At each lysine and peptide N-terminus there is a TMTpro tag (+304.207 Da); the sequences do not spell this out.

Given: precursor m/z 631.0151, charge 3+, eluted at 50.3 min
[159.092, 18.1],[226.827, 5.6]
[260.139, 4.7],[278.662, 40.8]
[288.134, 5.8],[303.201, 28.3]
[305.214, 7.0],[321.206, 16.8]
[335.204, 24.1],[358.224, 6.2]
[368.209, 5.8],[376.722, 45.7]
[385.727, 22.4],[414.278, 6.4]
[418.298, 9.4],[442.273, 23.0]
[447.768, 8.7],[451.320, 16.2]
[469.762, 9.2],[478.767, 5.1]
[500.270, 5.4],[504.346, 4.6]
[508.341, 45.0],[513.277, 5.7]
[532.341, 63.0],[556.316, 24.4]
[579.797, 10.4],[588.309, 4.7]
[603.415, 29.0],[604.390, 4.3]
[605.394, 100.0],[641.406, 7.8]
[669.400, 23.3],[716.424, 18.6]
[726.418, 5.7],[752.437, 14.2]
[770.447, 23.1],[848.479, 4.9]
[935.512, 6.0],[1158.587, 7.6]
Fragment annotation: 451.32 [y1 +K]; 508.34 [y2 +G]; 605.39 [y3 +P]; 303.20 [y3++]; 848.48 [y5 +DQ]; 935.51 [y6 +S]; 442.27 [b1 +H]; 556.32 [b2 +N]; 278.66 [b2++]; 669.40 [b3 +L]; 335.20 [b3++]; 770.45 [b4 +T]; 385.73 [b4++]; 478.77 [b5++ +W]; 1158.59 [b7 +SD]; 579.80 [b7++]; 716.42 [y4-NH3]; 752.44 [b4-H2O]; 376.72 [b4-H2O++]; 469.76 [b5-H2O++]; 513.28 [b6-H2O++]; 414.28 [a1]; 641.41 [a3]; 260.14 [TW-CO internal]; 288.13 [TW internal]; 159.09 [immonium W]; 305.21 [tag ion]
Proposed peptides: {"HNLTWSDQPGK": "99%"}
Chemical formula: C72[13C]14H133N19[15N]4O24
Precursor mass error: -0.5 ppm
Matched intensity: 76%
Bond coverage: 10 of 10
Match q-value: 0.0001
From protein: Putative solute-binding periplasmic protein of ABC transport (ssuA, Q6MJM3)
Residues: 164-174
Stretches of unproven order: none

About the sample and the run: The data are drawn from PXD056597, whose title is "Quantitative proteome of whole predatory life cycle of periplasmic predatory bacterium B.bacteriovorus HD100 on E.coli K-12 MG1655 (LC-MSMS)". Derived from Bdellovibrio bacteriovorus HD100. Recorded for this sample: strain: HD100 and K-12 MG1655; material: cell pellet; genotype: wild type; medium: Ca/HEPES buffer. The digest was prepared with trypsin. For these measurements the instrument was Orbitrap Fusion Lumos.